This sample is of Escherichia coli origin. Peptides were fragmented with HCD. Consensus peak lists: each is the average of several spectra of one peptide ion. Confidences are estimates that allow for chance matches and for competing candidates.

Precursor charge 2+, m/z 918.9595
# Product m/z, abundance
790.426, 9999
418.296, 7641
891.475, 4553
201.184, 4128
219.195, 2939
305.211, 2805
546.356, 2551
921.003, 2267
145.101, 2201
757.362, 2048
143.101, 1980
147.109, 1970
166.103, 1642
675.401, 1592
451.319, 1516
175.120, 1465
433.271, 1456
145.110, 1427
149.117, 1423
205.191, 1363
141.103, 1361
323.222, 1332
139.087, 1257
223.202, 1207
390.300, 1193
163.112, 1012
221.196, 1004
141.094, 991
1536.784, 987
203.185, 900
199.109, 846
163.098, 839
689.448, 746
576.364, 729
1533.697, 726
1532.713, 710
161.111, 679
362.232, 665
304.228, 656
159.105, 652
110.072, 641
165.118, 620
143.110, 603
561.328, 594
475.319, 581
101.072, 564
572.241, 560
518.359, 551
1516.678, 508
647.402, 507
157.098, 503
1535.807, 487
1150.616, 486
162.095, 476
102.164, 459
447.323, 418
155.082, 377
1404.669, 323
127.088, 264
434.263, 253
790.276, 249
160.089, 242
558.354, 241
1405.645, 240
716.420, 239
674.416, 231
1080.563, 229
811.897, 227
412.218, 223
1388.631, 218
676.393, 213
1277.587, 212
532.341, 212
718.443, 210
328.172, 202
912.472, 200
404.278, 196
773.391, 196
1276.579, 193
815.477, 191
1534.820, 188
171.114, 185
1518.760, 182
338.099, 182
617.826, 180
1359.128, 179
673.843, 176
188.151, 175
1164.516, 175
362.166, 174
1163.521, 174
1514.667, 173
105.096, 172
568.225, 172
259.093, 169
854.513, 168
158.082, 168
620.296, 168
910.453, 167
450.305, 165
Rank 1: (+304.21)-QQLYQDHQWMR, 90%
Formula: C74[13C]7H121N24[15N]O22S
Calculated mass: 1835.9044 Da
Backbone bonds with an ion: 6 of 10
Protein match: Respiratory nitrate reductase 1 alpha chain (narG, P09152)
Residues the ladder does not order: Y4-D6, Q8-M10
Ions assigned:
175.120: y1
620.296: y4
757.362: y5
1163.521: y8
1276.579: y9
1404.669: y10
433.271: b1
561.328: b2
674.416: b3
1080.563: b6
910.453: p-NH3 2+
101.072: Imm-Q
110.072: Imm-H
305.211: tag ion
1164.516: y8 iso1
1277.587: y9 iso1